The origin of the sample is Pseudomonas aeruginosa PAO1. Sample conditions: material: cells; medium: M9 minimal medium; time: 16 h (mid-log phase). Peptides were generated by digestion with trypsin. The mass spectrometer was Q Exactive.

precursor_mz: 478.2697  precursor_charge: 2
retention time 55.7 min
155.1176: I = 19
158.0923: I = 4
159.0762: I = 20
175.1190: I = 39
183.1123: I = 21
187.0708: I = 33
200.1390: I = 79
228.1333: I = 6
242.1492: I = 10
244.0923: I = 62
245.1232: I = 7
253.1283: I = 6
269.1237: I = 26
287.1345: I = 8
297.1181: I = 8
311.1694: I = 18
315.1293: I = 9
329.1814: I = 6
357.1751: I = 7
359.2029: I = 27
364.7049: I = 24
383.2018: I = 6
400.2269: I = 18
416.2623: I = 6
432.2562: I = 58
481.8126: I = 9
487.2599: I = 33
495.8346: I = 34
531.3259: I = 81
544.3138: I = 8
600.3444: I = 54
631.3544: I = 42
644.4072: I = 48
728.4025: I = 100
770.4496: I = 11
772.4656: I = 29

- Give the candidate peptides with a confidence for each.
  1. NLPSQLQR (99%)

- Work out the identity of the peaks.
  y1-NH3 (158.0923), y1 (175.1190), a2 (200.1390), b2 (228.1333), int SQL-H2O (311.1694), int SQL (329.1814), y6++ (364.7049), y3 (416.2623), y4 (544.3138), y5 (631.3544), y6 (728.4025)
Likely interfering peptide: ADGLLSPQR [z=2] - b2 (187.0708), b3 (244.0923), b4 (357.1751), y3 (400.2269), y4 (487.2599), y5 (600.3444), y7 (770.4496)